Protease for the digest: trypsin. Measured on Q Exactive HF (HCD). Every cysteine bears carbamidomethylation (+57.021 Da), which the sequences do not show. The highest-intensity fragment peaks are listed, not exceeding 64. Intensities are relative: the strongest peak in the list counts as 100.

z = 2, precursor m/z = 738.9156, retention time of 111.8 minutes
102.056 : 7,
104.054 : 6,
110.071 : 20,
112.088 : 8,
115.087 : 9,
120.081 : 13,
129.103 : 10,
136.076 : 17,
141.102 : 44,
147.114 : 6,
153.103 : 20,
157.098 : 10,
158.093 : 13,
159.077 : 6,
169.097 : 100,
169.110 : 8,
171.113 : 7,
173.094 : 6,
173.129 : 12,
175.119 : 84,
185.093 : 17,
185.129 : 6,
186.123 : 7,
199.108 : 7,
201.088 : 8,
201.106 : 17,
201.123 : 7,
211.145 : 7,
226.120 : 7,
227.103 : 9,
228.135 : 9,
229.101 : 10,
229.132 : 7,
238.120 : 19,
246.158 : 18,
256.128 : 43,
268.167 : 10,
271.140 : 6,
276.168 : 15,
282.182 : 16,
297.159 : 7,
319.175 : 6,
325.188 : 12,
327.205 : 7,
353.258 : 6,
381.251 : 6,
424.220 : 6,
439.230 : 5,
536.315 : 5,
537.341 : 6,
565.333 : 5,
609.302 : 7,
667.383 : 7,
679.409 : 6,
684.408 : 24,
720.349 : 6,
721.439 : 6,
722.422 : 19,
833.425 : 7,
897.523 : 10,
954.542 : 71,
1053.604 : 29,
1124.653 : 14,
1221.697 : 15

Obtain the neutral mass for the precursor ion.
The expression (m/z − 1.00728) × 2 evaluates to 1475.817 Da.

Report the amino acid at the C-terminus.
R, that is, arginine.

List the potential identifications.
- PASPAVGGGVPALVER, confident

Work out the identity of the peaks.
b2 169.097
y1 175.119
y10 954.542
a2 141.102
b3 256.128
y11 1053.604
y6 684.408
b3-H2O 238.120
internal SP 185.093
internal PAL 282.182
y13 1221.697
y12 1124.653
y1-NH3 158.093
internal PAVG 325.188
y9 897.523
internal VG-CO 129.103
internal PAV 268.167
internal VG 157.098
a3 228.135
imm. R-NH3 112.088
imm. E 102.056
y6-NH3 667.383
internal AV 171.113
internal VGGG 271.140
b5 424.220
internal VPAL 381.251
internal AS 159.077
internal AL 185.129
internal PAVGGG 439.230

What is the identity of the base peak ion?
Peak at m/z 169.097, assigned b2: the first 2 residues (PA), charge 1+.

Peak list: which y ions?
y1, y6, y9, y10, y11, y12 and y13.

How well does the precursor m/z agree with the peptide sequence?
The calculated m/z is 738.9121, so the error is +4.8 ppm.

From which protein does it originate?
Uncharacterized protein (CHLRE_02g091900v5, A0A2K3E1D8), residues 576 to 591.